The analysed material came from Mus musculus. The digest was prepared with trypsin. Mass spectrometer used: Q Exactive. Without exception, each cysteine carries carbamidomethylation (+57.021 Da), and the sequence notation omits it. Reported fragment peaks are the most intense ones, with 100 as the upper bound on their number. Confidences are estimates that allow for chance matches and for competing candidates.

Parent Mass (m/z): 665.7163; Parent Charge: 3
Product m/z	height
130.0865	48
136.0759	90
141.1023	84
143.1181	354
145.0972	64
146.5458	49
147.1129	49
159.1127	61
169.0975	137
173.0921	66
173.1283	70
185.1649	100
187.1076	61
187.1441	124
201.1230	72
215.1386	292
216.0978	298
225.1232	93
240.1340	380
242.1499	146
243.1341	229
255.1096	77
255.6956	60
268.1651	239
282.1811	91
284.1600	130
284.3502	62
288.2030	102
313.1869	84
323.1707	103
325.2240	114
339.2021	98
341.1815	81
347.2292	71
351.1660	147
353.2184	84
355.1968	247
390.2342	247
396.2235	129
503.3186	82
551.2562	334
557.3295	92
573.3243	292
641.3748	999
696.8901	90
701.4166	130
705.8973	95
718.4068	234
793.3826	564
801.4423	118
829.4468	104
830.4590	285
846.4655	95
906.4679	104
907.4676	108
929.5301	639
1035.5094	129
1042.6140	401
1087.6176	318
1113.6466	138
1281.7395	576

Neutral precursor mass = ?
1994.127 Da, which is the difference m/z − 1.00728 multiplied by 3.

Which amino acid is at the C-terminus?
Lysine (K).

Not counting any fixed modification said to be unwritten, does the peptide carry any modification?
Nope.

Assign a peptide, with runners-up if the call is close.
ATLSVLEPAAIVEKPESIK
Conf.: 99%

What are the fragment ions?
147.1129 y1+ | 347.2292 y3+ | 573.3243 y5+ | 701.4166 y6+ | 830.4590 y7+ | 929.5301 y8+ | 1042.6140 y9+ | 1113.6466 y10+ | 557.3295 y10++ | 1281.7395 y12+ | 641.3748 y12++ | 705.8973 y13++ | 173.0921 b2+ | 130.0865 y1-NH3+ | 696.8901 y13-H2O++ | 268.1651 b3-H2O+ | 355.1968 b4-H2O+ | 145.0972 a2+ | 141.1023 internal PA-CO | 159.1127 internal SV-CO | 169.0975 internal PA | 173.1283 internal LS-CO | 187.1076 internal SV | 187.1441 internal TL-CO | 201.1230 internal LS | 215.1386 internal TL | 225.1232 internal LE-H2O | 240.1340 internal PAA | 243.1341 internal LE | 353.2184 internal PAAI

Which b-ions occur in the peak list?
b2.

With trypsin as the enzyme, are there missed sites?
None present.

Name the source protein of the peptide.
Titin (Ttn, A2ASS6), residues 8466 to 8484.